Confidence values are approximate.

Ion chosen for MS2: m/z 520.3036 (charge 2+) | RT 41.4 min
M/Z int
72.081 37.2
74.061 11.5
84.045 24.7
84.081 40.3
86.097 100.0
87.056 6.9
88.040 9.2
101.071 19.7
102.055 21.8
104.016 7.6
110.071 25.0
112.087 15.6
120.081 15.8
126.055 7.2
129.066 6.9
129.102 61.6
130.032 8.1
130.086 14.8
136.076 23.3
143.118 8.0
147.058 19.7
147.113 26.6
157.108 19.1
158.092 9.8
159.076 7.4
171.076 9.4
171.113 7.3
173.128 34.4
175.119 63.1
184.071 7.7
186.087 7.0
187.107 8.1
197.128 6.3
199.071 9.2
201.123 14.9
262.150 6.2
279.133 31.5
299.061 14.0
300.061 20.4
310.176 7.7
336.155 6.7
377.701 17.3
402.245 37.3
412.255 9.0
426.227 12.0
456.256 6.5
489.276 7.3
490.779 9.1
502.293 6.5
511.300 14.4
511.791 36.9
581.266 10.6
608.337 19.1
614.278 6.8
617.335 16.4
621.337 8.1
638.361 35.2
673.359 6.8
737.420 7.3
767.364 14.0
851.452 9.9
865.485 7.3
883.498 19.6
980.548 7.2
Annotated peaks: 72.081 [immonium V], 84.045 [immonium Q-NH3], 86.097 [immonium L/I], 88.040 [immonium D], 101.071 [immonium Q], 112.087 [immonium R-NH3], 157.108 [y1-H2O], 158.092 [y1-NH3], 175.119 [y1], 402.245 [y3], 511.300 [prec-H2O 2+], 511.791 [prec-NH3 2+], 621.337 [b6-NH3], 638.361 [b6], 673.359 [y6], 865.485 [b8], 883.498 [y8]
What it could be: {"RPLGVDVQR": "almost certain"}
Molecular formula: C44H78N16O13 | Monoisotopic mass: 1038.5934 Da | Precursor error: -0.7 ppm | Cleavages seen: 4 of 8 | Source protein: Serine/threonine-protein kinase MRCK beta (Cdc42bpb, Q7TT50) | Neutral mass: 1038.593 Da

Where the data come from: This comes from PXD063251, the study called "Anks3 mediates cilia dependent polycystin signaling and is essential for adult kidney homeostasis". The sample comes from Mus musculus. The sample: strain: Pkd1 flox/flox; Pax8rtTA; TetOCre; material: primary kidney cell culture; extract: anti-Anks3 immunoprecipitate, 75 kDa gel band. The digest was prepared with trypsin. Which instrument? Q Exactive Plus.